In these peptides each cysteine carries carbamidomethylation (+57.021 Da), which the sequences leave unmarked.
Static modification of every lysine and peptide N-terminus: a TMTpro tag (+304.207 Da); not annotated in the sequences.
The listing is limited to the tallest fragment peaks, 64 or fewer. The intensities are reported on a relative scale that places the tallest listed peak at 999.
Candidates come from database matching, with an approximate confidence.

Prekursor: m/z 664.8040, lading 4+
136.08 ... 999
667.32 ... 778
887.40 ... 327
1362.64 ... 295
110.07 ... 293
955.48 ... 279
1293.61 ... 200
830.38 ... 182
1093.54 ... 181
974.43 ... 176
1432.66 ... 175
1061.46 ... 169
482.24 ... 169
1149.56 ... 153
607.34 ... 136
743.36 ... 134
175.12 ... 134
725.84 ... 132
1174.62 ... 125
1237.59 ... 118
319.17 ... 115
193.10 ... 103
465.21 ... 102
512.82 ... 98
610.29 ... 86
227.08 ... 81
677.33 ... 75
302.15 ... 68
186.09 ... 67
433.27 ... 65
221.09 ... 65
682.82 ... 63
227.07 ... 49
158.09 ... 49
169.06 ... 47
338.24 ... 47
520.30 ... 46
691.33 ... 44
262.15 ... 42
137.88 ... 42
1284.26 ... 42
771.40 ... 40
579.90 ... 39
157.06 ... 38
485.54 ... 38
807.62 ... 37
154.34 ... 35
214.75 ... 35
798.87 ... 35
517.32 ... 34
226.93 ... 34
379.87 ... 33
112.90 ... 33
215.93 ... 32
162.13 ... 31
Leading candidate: QSSYGQHGSGSSQSSGYGQYGSR
Confidence in the match: 99%
Elemental formula: C103[13C]7H163N33[15N]2O42 | Mass error: -0.1 ppm | Bonds covered: 16 of 22 | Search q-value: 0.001 | Species: Homo sapiens | Measured neutral mass: 2655.187 Da | Residues whose order the peaks leave open: Y4-Q6, H7-G8, S9-G10, S11-Q13
Labelled peaks:
175.12	y1
262.15	y2
319.17	y3
482.24	y4
610.29	y5
667.32	y6
830.38	y7
887.40	y8
974.43	y9
1061.46	y10
433.27	b1
520.30	b2
607.34	b3
955.48	b6
1149.56	b8
1293.61	b10
158.09	y1-NH3
302.15	y3-NH3
465.21	y4-NH3
1362.64	b11-H2O
186.09	int GQ
193.10	int YG-CO
221.09	int YG
110.07	immonium H
136.08	immonium Y

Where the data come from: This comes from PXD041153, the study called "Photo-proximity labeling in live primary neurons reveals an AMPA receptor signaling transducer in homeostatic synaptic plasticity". Origin (species): Rattus norvegicus. Photo-proximity labeling with antibody-conjugated flavin photocatalysts was used in live primary rat neurons to biotinylate and recover proteins near the GluA1 subunit of AMPA receptors. Enriched proteins were quantified by TMT multiplexed proteomics to find interactors, leading to a calcium sensor involved in homeostatic plasticity. Sample conditions: material: primary neurons. Proteins were cut into peptides with trypsin. Instrument of acquisition: Orbitrap Exploris 480. Fragments with a clear isotope pattern were recalculated as singly charged ions.